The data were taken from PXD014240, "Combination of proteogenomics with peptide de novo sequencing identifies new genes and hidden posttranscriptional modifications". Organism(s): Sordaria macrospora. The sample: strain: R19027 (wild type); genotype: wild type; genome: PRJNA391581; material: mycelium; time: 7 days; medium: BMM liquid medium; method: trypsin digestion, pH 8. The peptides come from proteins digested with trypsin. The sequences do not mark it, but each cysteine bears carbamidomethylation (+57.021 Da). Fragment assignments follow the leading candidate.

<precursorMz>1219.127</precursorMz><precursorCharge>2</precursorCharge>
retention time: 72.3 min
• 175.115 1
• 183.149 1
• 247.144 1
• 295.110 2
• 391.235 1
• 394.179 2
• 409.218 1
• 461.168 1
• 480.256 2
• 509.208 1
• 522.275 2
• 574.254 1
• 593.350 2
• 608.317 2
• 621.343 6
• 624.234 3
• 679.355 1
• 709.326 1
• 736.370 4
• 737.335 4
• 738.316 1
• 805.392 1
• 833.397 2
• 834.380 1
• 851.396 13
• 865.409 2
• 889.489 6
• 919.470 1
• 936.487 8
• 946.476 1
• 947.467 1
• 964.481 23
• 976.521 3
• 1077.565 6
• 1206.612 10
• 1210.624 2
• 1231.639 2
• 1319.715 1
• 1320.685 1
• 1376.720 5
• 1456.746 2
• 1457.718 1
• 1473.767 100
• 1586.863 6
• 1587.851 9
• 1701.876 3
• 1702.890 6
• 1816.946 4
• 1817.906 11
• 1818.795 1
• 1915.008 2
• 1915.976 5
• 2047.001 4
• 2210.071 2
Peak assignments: 295.110: internal-YM, 391.235: b3, 394.179: internal-VYM, 409.218: y3, 461.168: internal-MVDD, 480.256: y4, 509.208: internal-YMVD, 522.275: b4, 593.350: a5, 608.317: y5, 621.343: b5, 679.355: y6, 736.370: b6, 851.396: b7, 889.489: y8, 936.487: a8, 946.476: b8-H2O, 964.481: b8, 976.521: y9, 1077.565: y10, 1206.612: y11, 1210.624: p-NH3 2+, 1231.639: b11, 1376.720: y13, 1456.746: y14-NH3, 1473.767: y14, 1586.863: y15, 1701.876: y16, 1915.976: y18, 2047.001: y19, 2210.071: y20
Candidates, best first: {"KVYMVDDIPGIETSPLAQAYAR": "very strong, 99%"}
Modifications: none
Calculated mass: 2436.2359 Da
Matched intensity: 80%
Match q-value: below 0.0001
Protein match: MGS-like domain-containing protein (SMACR_05730, A0A8S8ZBR0)
Precursor neutral mass: 2436.239 Da
Stretches of unproven order: K1-V2, G10-I11, P15-L16, Y20-R22